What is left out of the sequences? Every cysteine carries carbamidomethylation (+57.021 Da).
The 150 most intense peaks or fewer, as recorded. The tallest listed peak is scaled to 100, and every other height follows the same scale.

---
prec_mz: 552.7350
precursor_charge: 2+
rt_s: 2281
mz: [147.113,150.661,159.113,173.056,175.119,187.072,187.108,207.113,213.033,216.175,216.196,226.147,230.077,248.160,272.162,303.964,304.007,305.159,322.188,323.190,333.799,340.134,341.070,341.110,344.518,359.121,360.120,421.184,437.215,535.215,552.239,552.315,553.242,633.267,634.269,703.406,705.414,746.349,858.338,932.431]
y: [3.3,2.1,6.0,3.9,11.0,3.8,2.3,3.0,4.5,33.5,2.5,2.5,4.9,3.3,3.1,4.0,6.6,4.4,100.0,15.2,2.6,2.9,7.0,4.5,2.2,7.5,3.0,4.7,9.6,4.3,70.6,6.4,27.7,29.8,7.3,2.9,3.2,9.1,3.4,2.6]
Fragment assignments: 173.06 [b2]; 175.12 [y1]; 230.08 [b3]; 341.11 [b4-H2O]; 359.12 [b4]; 421.18 [y3]; 633.27 [y5]; 634.27 [y5 isotope]; 746.35 [y6]; 932.43 [y8]
Sequence: DGGELPDMDR
Conf.: 99%
Chemical formula: C43H69N13O19S
Error: +0.1 ppm
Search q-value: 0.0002
Organism: Danio rerio
Residues whose order the peaks leave open: D1-G2, P6-D7, M8-D9

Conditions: The sample analysed here came from Danio rerio. The sample: material: photoreceptor outer segments (retina); genotype: bbs1 knockout; time: adult, 5 months; extract: sucrose gradient enriched outer segments. For digestion, trypsin was used. Which instrument and fragmentation? Q Exactive HF and HCD.